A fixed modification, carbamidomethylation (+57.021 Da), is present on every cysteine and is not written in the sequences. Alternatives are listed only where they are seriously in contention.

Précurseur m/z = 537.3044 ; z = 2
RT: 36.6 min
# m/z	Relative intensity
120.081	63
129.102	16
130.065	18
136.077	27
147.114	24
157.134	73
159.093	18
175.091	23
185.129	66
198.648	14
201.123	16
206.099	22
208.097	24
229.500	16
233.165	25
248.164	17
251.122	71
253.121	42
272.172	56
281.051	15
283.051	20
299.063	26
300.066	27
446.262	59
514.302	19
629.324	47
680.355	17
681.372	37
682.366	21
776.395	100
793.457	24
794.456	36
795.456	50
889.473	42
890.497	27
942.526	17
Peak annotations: immonium F (120.081) | a2 (157.134) | b2 (185.129) | y2 (272.172) | y4 (514.302) | y5 (629.324) | y6 (776.395) | y7 (889.473)
ID: ALLFDLEPR [high]
Mods: none
Calculated mass: 1072.5917 Da
Mass error: +2.4 ppm
Share of listed intensity explained: 38%

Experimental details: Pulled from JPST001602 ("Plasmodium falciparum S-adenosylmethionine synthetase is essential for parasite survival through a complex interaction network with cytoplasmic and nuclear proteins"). The sample: organism: Plasmodium falciparum; strain: NF54; extract: streptavidin pull-down of biotinylated proteins; method: nanoLC-MS/MS Orbitrap Exploris 480 DDA positive mode. Peptides were generated by digestion with trypsin. Fragmentation was done with HCD.